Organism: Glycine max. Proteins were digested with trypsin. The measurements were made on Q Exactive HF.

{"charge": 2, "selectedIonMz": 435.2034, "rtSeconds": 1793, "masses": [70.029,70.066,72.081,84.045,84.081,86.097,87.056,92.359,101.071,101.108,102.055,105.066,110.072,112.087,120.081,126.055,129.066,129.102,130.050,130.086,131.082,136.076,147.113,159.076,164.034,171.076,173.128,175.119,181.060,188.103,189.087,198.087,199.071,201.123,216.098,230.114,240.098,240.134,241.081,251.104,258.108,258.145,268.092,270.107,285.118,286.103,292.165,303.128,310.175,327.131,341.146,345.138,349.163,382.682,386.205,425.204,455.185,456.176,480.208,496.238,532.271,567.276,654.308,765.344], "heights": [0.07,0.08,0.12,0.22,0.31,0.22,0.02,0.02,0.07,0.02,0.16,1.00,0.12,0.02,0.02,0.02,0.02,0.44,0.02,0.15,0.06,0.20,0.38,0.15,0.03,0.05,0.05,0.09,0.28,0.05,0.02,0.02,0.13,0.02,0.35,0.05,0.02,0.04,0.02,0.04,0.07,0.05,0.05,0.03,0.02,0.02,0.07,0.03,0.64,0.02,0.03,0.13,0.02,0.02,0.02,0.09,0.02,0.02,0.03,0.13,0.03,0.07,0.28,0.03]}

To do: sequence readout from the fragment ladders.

The neutral mass is 868.392 Da for the 2+ precursor at m/z 435.2034.

y series (read from the C-terminus; start 19.018, water plus a proton):
y1 147.113: +128.095 = K
y2 310.175: +163.062 = Y
y3 425.204: +115.029 = D
y4 496.238: +71.034 = A
y5 567.276: +71.038 = A
y6 654.308: +87.032 = S
Delta (MH+ - last y): 215.09 = a gap that fits N + T, or Q + S (order open)

In the b series, reading runs from the N-terminus and begins at a proton (1.007):
b2 216.098: +215.091 = a gap that fits N + T, or Q + S (order open)
b3 303.128: +87.030 = S

These singly charged ions give only part of the sequence: [215.091]SAADYK.

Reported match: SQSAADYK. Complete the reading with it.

SQ accounts for the 215.091 gap (calc. 215.091).
Its calculated mass is 868.393 Da, and the precursor gives 868.392.

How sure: 99%
Annotated peaks: 84.045 is Imm-Q-NH3 | 84.081 is Imm-K-NH3 | 101.071 is Imm-Q | 101.108 is Imm-K | 129.102 is y(1)-H2O | 130.086 is y(1)-NH3 | 136.076 is Imm-Y | 147.113 is y(1) | 188.103 is a(2) | 198.087 is b(2)-H2O | 199.071 is b(2)-NH3 | 216.098 is b(2) | 230.114 is internal-SAA | 258.108 is internal-AAD | 285.118 is b(3)-H2O | 286.103 is b(3)-NH3 | 292.165 is y(2)-H2O | 303.128 is b(3) | 310.175 is y(2) | 345.138 is internal-SAAD | 382.682 is y(7)-H2O²⁺ | 425.204 is y(3) | 496.238 is y(4) | 567.276 is y(5) | 654.308 is y(6) | 765.344 is y(7)-NH3